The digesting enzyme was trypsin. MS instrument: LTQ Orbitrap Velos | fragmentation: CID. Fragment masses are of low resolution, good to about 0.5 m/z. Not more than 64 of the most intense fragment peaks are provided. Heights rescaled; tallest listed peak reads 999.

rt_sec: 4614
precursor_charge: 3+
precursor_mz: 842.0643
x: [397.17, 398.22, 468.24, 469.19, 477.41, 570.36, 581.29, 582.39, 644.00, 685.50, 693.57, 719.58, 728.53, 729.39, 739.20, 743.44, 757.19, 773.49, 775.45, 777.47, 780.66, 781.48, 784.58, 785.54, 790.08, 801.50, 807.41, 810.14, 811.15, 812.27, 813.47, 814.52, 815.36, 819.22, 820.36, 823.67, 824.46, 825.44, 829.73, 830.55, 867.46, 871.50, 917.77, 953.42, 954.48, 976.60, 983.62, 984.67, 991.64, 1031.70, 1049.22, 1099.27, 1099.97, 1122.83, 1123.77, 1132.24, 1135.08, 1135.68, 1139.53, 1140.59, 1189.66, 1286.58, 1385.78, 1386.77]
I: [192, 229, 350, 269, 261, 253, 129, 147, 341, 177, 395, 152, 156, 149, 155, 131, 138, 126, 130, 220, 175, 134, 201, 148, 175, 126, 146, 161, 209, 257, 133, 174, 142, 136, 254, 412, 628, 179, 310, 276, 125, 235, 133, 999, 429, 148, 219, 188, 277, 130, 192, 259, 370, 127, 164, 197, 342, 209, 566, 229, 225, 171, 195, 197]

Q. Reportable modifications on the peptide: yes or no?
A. Yes, report oxidation on M13 and oxidation on M17.

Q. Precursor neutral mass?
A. A neutral mass of 2523.171 Da follows from (m/z − 1.00728) × 3.

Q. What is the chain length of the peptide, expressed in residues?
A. Its length is 23 residues.

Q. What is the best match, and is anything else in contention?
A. {"GVVATDFTNAYVM[+15.9949]WPVM[+15.9949]FSAGTK": "99%"}

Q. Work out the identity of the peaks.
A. y7 757.19, y9 953.42, y9++ 477.41, y11 1286.58, y11++ 644.00, y15++ 867.46, y16++ 917.77, y17++ 991.64, y18++ 1049.22, y19++ 1099.97, y20++ 1135.08, b10 976.60, b18++ 1031.70, b22++ 1189.66, b14-H2O++ 777.47, b11++ or y10++ 570.36, y12++ or b13++ 693.57, y10 or b11 1139.53, y12 or b13 1385.78, y9 M+1 954.48

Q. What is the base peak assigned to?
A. m/z 953.42 corresponds to y9, i.e. the last 9 residues (PVMFSAGTK), charge 1+.

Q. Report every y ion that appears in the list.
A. y7, y9, y11, y15, y16, y17, y18, y19 and y20.

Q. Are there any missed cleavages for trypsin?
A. No, none.

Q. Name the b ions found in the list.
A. b10, b18 and b22.